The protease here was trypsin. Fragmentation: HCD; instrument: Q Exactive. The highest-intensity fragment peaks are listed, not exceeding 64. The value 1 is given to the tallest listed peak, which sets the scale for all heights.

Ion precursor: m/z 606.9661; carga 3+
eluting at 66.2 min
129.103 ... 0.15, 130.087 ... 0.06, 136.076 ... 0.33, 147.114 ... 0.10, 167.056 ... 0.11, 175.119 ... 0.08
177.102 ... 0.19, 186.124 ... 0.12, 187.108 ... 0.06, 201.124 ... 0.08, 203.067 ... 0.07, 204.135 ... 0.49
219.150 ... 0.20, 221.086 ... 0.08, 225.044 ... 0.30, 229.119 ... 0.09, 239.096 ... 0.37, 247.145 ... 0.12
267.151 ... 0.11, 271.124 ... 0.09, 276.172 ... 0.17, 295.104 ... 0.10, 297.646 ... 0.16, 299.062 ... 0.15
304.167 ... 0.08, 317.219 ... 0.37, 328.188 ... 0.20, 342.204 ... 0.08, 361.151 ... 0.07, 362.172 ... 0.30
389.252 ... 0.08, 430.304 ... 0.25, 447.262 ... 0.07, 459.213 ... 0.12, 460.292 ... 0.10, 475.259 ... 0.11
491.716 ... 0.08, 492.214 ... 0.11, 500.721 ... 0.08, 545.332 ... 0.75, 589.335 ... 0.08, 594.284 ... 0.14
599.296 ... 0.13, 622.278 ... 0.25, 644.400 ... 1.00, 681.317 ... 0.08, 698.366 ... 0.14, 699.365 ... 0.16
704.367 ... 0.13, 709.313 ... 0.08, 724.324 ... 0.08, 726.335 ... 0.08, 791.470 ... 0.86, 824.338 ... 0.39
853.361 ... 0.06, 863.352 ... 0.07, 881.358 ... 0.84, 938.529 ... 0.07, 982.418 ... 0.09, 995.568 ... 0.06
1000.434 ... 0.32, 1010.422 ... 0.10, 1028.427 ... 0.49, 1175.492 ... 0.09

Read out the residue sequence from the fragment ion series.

A precursor at m/z 606.9661 with charge 3+ means a neutral mass of 1817.876 Da.

The y ions, taken from the C-terminus, build up from water plus a proton (19.018):
y1 147.114: +128.096 = K
y2 204.135: +57.021 = G
y3 317.219: +113.084 = L/I
y4 430.304: +113.085 = L/I
y5 545.332: +115.028 = D
y6 644.400: +99.068 = V
y7 791.470: +147.070 = F
y8 938.529: +147.059 = F
y9 995.568: +57.039 = G
Between the last y ion and the whole peptide (MH+): 823.32 = an unread stretch

b ions, from the N-terminus, starting at a proton (1.007):
b? 459.213: +458.206 = an unread stretch
b? 622.278: +163.065 = Y
b? 709.313: +87.035 = S
b? 824.338: +115.025 = D
b? 881.358: +57.020 = G
b? 1028.427: +147.069 = F
b? 1175.492: +147.065 = F

Combined: <gap 458.206>YSDGFFVDLLGK. These steps give only the mass of each gap. I and L are not distinguished.

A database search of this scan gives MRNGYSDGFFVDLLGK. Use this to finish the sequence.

- MRNG: calculated 458.206, observed 458.206
Peptide mass: 1817.877 Da (calculated).

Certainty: 0.99
What each peak is:
y1: 147.114
y2: 204.135
y3: 317.219
y4: 430.304
y5: 545.332
y6: 644.400
y7: 791.470
y8: 938.529
y9: 995.568
b4: 459.213
b5: 622.278
b6: 709.313
b7: 824.338
b8: 881.358
b9: 1028.427
b10: 1175.492
y1-H2O: 129.103
y1-NH3: 130.087
y2-H2O: 186.124
y2-NH3: 187.108
b2-NH3: 271.124
b8-H2O: 863.352
b9-H2O: 1010.422
a5: 594.284
a6: 681.317
a8: 853.361
a9: 1000.434
internal DL-CO: 201.124
internal SD: 203.067
internal FV-CO: 219.150
internal DL: 229.119
internal FV: 247.145
internal VDL: 328.188
internal DLL: 342.204
internal FVD: 362.172
internal FVDL: 475.259
imm(Y): 136.076